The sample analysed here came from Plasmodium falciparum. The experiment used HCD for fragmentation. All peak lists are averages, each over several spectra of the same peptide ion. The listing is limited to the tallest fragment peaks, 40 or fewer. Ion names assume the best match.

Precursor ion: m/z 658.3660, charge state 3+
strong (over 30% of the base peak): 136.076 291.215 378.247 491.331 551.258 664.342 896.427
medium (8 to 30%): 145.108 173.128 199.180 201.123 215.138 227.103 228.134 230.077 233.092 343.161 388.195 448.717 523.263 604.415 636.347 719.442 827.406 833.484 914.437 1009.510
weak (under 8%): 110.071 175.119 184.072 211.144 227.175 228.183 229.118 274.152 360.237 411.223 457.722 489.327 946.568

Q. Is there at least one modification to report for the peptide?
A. Yes. The peptide carries the following: an iTRAQ 4-plex tag on the N-terminus and an iTRAQ 4-plex tag on K14.

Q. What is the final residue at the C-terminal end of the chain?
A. K, that is, lysine.

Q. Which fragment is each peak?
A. 291.215 = y1 +K[iTRAQ4plex]; 378.247 = y2 +S; 491.331 = y3 +I; 604.415 = y4 +I; 719.442 = y5 +D; 833.484 = y6 +N; 946.568 = y7 +L; 274.152 = b1 +[iTRAQ4plex]-E; 388.195 = b2 +N; 551.258 = b3 +Y; 664.342 = b4 +I; 827.406 = b5 +Y; 914.437 = b6 +S; 360.237 = y2-H2O; 896.427 = b6-H2O; 1009.510 = b7-H2O; 523.263 = a3; 636.347 = a4; 173.128 = int. SI-CO; 199.180 = int. IL-CO; 201.123 = int. SI; 227.175 = int. IL; 228.134 = int. LN; 229.118 = int. DI; 230.077 = int. ND; 343.161 = int. LND; 136.076 = imm Y; 145.108 = cleaved tag

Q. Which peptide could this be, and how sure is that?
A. [iTRAQ4plex]-ENYIYSILNDIISK[iTRAQ4plex]
P(correct): 99%

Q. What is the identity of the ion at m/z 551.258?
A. The signal at m/z 551.258 corresponds to b3, namely the first 3 residues (ENY), charge 1+.

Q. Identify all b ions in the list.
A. b1, b2, b3, b4, b5 and b6.

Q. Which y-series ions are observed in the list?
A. y1, y2, y3, y4, y5, y6 and y7.